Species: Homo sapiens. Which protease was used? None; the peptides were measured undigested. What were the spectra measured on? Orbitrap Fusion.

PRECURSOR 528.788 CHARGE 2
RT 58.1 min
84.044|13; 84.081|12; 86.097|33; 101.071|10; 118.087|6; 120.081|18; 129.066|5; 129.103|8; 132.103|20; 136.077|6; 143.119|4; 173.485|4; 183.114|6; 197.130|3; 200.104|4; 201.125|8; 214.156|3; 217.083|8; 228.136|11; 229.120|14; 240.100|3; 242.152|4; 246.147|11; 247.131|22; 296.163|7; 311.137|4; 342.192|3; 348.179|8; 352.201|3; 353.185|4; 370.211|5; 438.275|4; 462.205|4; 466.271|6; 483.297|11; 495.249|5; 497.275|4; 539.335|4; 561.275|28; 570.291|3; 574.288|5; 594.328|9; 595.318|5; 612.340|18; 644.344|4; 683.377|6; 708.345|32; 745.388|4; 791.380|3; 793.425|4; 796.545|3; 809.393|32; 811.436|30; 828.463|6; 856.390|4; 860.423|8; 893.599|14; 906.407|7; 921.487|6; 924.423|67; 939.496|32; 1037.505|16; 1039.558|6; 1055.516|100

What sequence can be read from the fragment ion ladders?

A precursor at m/z 528.788 with charge 2+ means a neutral mass of 1055.561 Da.

y ladder from the C-terminus, baseline water + proton = 19.018:
y1 118.087: +99.069 = V
y2 246.147: +128.060 = Q
y(n) 574.288: +328.141 = an unread stretch
Taking the last y ion from MH+ leaves 482.28 = an unread stretch

b series, reading in from the N-terminus, initial value a proton (1.007):
b2 242.152: +241.145 = a gap that may be L/I + Q (this step gives no order)
b(n) 370.211: +128.059 = a gap that may be Q, or A + G (this step gives no order)
b(n) 483.297: +113.086 = L/I
b(n) 612.340: +129.043 = E
b(n) 683.377: +71.037 = A
b(n) 811.436: +128.059 = Q
b(n) 939.496: +128.060 = Q
How far from the last b ion to MH+ minus water? 99.06 = V

From these steps alone: <241.145><128.059>LEAQQV. L stands for leucine or isoleucine, which have the same mass.

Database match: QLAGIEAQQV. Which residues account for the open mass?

QL accounts for the 241.145 gap (calc. 241.143).
AG accounts for the 128.059 gap (calc. 128.059).
Its calculated mass is 1055.561 Da, and the precursor gives 1055.561.

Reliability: almost certain, 99%
Peak identities: 118.087: y1+ | 246.147: y2+ | 574.288: y5+ | 242.152: b2+ | 370.211: b4+ | 483.297: b5+ | 612.340: b6+ | 683.377: b7+ | 811.436: b8+ | 939.496: b9+ | 228.136: y2-H2O+ | 229.120: y2-NH3+ | 296.163: b3-NH3+ | 352.201: b4-H2O+ | 353.185: b4-NH3+ | 466.271: b5-NH3+ | 594.328: b6-H2O+ | 595.318: b6-NH3+ | 793.425: b8-H2O+ | 921.487: b9-H2O+ | 101.071: a1+ | 214.156: a2+ | 84.044: imm E-H2O | 86.097: imm L/I
Probably mixed in: KM(ox)GEVFTDL, 2+, precursor 528.26. Ions: 132.103: y1+ | 247.131: y2+ | 348.179: y3+ | 462.205: b4+ | 495.249: y4+ | 561.275: b5+ | 708.345: b6+ | 809.393: b7+ | 924.423: b8+